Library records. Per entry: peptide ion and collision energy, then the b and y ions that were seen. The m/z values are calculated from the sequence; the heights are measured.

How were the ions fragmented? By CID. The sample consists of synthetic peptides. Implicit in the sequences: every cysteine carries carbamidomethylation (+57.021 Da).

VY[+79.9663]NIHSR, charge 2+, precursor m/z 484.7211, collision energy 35
[175.119,180] [y1]
[262.151,540] [y2]
[313.672,40] [y5²⁺]
[343.105,350] [b2]
[354.149,30] [b5²⁺]
[397.665,20] [b6²⁺]
[399.210,730] [y3]
[435.187,360] [y6²⁺]
[457.148,1000] [b3]
[512.294,160] [y4]
[570.232,200] [b4]
[626.337,510] [y5]
[707.291,420] [b5]
[794.323,80] [b6]
[869.367,80] [y6]

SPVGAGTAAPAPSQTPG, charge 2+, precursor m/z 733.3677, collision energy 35
[274.140,82] [y3]
[284.160,41] [b3]
[402.198,10] [y4]
[412.219,41] [b5]
[469.241,20] [b6]
[489.230,20] [y5]
[570.288,41] [b7]
[586.283,796] [y6]
[641.325,337] [b8]
[657.320,31] [y7]
[712.362,857] [b9]
[754.373,1000] [y8]
[809.415,10] [b10]
[825.410,418] [y9]
[880.452,877] [b11]
[896.447,92] [y10]
[997.495,10] [y11]
[1054.516,71] [y12]
[1064.537,31] [b13]
[1182.575,112] [y14]
[1192.596,174] [b14]
[1293.643,837] [b15]

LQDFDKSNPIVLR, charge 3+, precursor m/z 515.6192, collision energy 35
[175.119,20] [y1]
[242.150,90] [b2]
[288.203,10] [y2]
[299.208,140] [y5²⁺]
[356.229,10] [y6²⁺]
[357.177,30] [b3]
[387.271,110] [y3]
[417.703,20] [b7²⁺]
[463.793,30] [y8²⁺]
[474.725,50] [b8²⁺]
[500.355,40] [y4]
[504.245,140] [b4]
[579.793,10] [b10²⁺]
[594.840,110] [y10²⁺]
[597.408,120] [y5]
[619.272,30] [b5]
[629.327,10] [b11²⁺]
[652.354,1000] [y11²⁺]
[716.383,60] [y12²⁺]
[798.483,10] [y7]
[948.442,40] [b8]

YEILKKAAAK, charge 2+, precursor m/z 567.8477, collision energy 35
[218.150,50] [y2]
[289.187,60] [y3]
[293.113,800] [b2]
[308.711,30] [y6²⁺]
[360.224,190] [y4]
[365.253,50] [y7²⁺]
[388.239,30] [b6²⁺]
[406.197,380] [b3]
[421.795,1000] [y8²⁺]
[459.276,50] [b8²⁺]
[486.316,190] [y9²⁺]
[488.319,470] [y5]
[494.795,50] [b9²⁺]
[519.281,140] [b4]
[616.414,650] [y6]
[647.376,40] [b5]
[729.498,760] [y7]
[775.471,80] [b6]
[842.582,670] [y8]
[846.508,100] [b7]
[917.545,170] [b8]
[971.625,50] [y9]
[988.583,320] [b9]

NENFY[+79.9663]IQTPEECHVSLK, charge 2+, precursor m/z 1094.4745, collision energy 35
[347.229,70] [y3]
[358.136,30] [b3]
[446.297,70] [y4]
[505.204,250] [b4]
[583.356,60] [y5]
[600.290,20] [y10²⁺]
[720.861,40] [y12²⁺]
[743.387,140] [y6]
[748.234,290] [b5]
[842.376,80] [y13²⁺]
[861.318,340] [b6]
[872.429,140] [y7]
[915.910,90] [y14²⁺]
[921.364,30] [b14²⁺]
[964.880,110] [b15²⁺]
[972.932,290] [y15²⁺]
[989.376,340] [b7]
[1001.472,140] [y8]
[1021.422,70] [b16²⁺]
[1037.453,190] [y16²⁺]
[1098.525,260] [y9]
[1187.477,10] [b9]
[1199.573,1000] [y10]
[1316.520,30] [b10]
[1327.631,380] [y11]
[1440.715,460] [y12]
[1445.562,30] [b11]
[1605.593,20] [b12]
[1683.745,180] [y13]
[1742.652,20] [b13]
[1830.813,30] [y14]
[1841.720,130] [b14]

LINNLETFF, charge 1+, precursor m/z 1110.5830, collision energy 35
[455.261,34] [b4]
[568.345,101] [b5]
[656.329,34] [y5]
[697.388,169] [b6]
[770.372,67] [y6]
[798.436,337] [b7]
[884.415,79] [y7]
[945.504,1000] [b8]
[997.499,11] [y8]

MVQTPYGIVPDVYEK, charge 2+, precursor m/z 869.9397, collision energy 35
[276.155,10] [y2]
[359.175,70] [b3]
[439.219,150] [y3]
[460.222,250] [b4]
[538.287,60] [y4]
[640.332,50] [y11²⁺]
[653.314,20] [y5]
[690.856,70] [y12²⁺]
[720.339,50] [b6]
[750.367,890] [y6]
[754.885,260] [y13²⁺]
[777.360,20] [b7]
[804.419,30] [y14²⁺]
[849.435,600] [y7]
[890.444,210] [b8]
[962.519,80] [y8]
[989.512,510] [b9]
[1019.541,130] [y9]
[1182.604,60] [y10]
[1201.592,40] [b11]
[1279.657,1000] [y11]
[1300.661,160] [b12]
[1380.705,210] [y12]
[1463.724,50] [b13]
[1508.763,20] [y13]
[1592.766,30] [b14]

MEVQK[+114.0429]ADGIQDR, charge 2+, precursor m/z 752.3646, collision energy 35
[261.090,170] [b2]
[290.146,80] [y2]
[360.159,90] [b3]
[401.200,20] [b6²⁺]
[418.204,380] [y3]
[488.217,100] [b4]
[508.760,60] [y8²⁺]
[531.289,80] [y4]
[572.789,190] [y9²⁺]
[588.310,1000] [y5]
[622.323,880] [y10²⁺]
[686.844,90] [y11²⁺]
[703.337,650] [y6]
[730.355,380] [b5]
[774.374,970] [y7]
[801.392,240] [b6]
[916.419,440] [b7]
[973.441,40] [b8]
[1016.512,570] [y8]
[1086.525,260] [b9]
[1144.571,140] [y9]
[1214.583,60] [b10]
[1243.639,60] [y10]
[1329.610,80] [b11]

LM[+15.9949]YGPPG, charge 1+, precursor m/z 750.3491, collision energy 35
[261.127,30] [b2]
[270.145,1000] [y3]
[327.166,80] [y4]
[424.190,150] [b3]
[481.212,110] [b4]
[490.230,960] [y5]
[578.264,160] [b5]
[637.265,30] [y6]
[675.317,90] [b6]

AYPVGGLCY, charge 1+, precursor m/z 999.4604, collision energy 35
[342.112,30] [y2]
[488.250,10] [b5]
[545.272,20] [b6]
[569.239,80] [y5]
[658.356,180] [b7]
[765.360,1000] [y7]
[818.387,190] [b8]